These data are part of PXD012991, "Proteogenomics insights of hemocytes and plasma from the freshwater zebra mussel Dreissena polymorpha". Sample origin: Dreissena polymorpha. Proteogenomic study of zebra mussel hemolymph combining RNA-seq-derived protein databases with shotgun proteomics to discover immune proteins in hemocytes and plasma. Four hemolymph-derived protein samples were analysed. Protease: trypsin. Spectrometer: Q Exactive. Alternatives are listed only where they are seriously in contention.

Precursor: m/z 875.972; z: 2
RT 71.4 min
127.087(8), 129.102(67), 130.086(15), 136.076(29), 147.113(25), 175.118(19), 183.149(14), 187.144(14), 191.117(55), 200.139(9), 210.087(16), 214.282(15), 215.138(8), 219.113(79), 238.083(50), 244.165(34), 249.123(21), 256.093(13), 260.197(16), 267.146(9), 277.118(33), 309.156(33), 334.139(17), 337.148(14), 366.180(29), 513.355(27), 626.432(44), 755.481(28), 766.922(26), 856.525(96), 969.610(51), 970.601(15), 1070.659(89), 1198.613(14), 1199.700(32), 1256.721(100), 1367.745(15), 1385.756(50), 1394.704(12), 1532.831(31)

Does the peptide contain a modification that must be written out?
No modification to report.

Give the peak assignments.
147.113: y_1; 244.165: y_2; 513.355: y_4; 626.432: y_5; 755.481: y_6; 856.525: y_7; 969.610: y_8; 1070.659: y_9; 1199.700: y_10; 1256.721: y_11; 1385.756: y_12; 1532.831: y_13; 766.922: y_13^2; 219.113: b_2; 366.180: b_3; 1394.704: b_12; 129.102: y_1-18; 130.086: y_1-17; 1367.745: y_12-18; 191.117: a_2; 187.144: int(TI-28); 215.138: int(TI); 249.123: int(FE-28); 277.118: int(FE); 334.139: int(FEG)

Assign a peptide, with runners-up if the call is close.
AFFEGETITEIRLPK, very strong

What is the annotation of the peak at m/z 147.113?
Peak m/z 147.113 -> y_1: the last residue (K), charge 1+.